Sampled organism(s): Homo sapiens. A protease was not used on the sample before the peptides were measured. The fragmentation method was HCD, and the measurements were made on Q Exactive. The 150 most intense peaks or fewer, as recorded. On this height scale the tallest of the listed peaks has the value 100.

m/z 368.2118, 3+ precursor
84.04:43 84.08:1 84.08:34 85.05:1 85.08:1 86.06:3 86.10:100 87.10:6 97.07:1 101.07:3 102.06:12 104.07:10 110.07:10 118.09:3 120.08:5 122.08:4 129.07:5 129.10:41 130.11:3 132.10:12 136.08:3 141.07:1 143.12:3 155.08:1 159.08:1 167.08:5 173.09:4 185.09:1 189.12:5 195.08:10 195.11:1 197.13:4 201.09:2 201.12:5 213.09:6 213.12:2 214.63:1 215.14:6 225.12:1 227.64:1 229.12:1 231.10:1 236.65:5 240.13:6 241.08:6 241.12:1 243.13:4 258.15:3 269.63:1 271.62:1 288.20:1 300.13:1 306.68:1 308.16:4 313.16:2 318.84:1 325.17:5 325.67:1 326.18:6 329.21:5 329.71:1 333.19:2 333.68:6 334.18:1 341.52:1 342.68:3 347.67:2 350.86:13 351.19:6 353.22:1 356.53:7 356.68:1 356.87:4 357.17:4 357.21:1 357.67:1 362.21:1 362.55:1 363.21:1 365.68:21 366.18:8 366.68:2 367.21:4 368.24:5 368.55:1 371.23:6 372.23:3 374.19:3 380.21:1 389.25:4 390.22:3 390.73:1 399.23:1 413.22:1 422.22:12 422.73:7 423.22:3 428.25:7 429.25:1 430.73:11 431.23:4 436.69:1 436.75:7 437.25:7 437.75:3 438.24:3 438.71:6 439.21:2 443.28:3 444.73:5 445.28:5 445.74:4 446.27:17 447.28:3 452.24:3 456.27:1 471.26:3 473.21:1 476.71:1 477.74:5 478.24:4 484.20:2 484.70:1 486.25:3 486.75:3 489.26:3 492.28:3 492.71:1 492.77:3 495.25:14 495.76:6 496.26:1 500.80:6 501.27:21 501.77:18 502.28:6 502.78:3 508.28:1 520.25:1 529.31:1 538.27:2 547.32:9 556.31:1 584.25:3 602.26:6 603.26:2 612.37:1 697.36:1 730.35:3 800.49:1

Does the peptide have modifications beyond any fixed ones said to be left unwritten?
No modification to report.

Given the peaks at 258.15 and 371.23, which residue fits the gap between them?
Measured gap 113.08 versus residue mass 113.08: a match to leucine or isoleucine (L/I).

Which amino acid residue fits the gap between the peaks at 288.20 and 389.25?
The spacing comes out at 101.05. That corresponds to threonine (T), residue mass 101.05.

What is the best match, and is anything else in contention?
* KELGQTGTRL, 0.99

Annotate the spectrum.
132.10: y1; 288.20: y2; 389.25: y3; 446.27: y4; 547.32: y5; 258.15: b2; 371.23: b3; 428.25: b4; 556.31: b5; 429.25: y4-17; 214.63: y4-18^2; 529.31: y5-18; 240.13: b2-18; 241.12: b2-17; 353.22: b3-18; 697.36: b7-17; 362.21: precursor-18^3; 84.04: imm(E-18); 84.08: imm(K-17); 86.10: imm(L/I); 101.07: imm(Q); 102.06: imm(E); 85.05: imm(E-18) isotope; 85.08: imm(K-17) isotope; 87.10: imm(L/I) isotope; 447.28: y4 isotope

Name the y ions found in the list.
y1, y2, y3, y4 and y5.

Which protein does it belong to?
Lipid droplet-regulating VLDL assembly factor AUP1 (AUP1, Q9Y679), residues 250 to 259.

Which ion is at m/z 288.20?
m/z 288.20 is assigned as y2, that is, the last 2 residues (RL), charge 1+.